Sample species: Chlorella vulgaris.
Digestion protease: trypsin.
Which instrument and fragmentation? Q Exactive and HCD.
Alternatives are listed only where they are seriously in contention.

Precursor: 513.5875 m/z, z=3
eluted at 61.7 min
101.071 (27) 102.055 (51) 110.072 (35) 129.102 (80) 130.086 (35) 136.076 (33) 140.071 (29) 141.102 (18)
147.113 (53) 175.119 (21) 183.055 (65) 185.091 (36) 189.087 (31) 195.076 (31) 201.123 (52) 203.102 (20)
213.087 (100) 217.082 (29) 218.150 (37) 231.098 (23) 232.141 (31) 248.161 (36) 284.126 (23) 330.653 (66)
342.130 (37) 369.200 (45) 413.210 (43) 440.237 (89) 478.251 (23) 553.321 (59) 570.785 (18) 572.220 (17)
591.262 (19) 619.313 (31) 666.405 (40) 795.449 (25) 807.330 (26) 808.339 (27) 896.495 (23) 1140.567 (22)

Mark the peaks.
175.119 → y1
232.141 → y2
369.200 → y3
440.237 → y4
553.321 → y5
666.405 → y6
795.449 → y7
896.495 → y8
1140.567 → y10
570.785 → y10++
619.313 → y11++
413.210 → y11+++
231.098 → b2
213.087 → b2-H2O
284.126 → b3-H2O
102.055 → a1
203.102 → a2
342.130 → internal PDE
572.220 → internal PDETE
110.072 → immonium H

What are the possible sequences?
* ETAPDETELLAHGR - 99%